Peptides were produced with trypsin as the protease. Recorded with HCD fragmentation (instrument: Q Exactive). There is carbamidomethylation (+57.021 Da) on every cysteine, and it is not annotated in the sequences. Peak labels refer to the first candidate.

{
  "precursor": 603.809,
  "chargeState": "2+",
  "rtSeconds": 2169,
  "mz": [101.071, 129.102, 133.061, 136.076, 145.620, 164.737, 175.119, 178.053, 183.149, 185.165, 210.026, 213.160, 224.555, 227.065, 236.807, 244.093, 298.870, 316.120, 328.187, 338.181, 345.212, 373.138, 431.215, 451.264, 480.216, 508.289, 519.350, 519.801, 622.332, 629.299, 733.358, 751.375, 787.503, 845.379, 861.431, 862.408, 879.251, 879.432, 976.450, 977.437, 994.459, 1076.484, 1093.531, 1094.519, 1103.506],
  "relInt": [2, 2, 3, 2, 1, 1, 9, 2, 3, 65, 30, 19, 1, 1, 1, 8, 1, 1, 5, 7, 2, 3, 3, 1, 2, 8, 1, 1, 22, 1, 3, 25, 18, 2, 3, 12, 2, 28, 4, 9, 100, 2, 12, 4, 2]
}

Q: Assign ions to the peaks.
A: y(1) 175.119, y(2) 338.181, y(3) 451.264, y(4) 508.289, y(5) 622.332, y(6) 751.375, y(7) 879.432, y(8) 994.459, y(9) 1093.531, b(2) 213.160, b(3) 328.187, y(6)-H2O 733.358, y(7)-NH3 862.408, y(7)-H2O^2 431.215, y(8)-H2O 976.450, y(8)-NH3 977.437, a(2) 185.165, internal DQ 244.093, internal DQE 373.138, imm Q 101.071, imm Y 136.076

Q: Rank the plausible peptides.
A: LVDQENGLYR
Estimated confidence: very high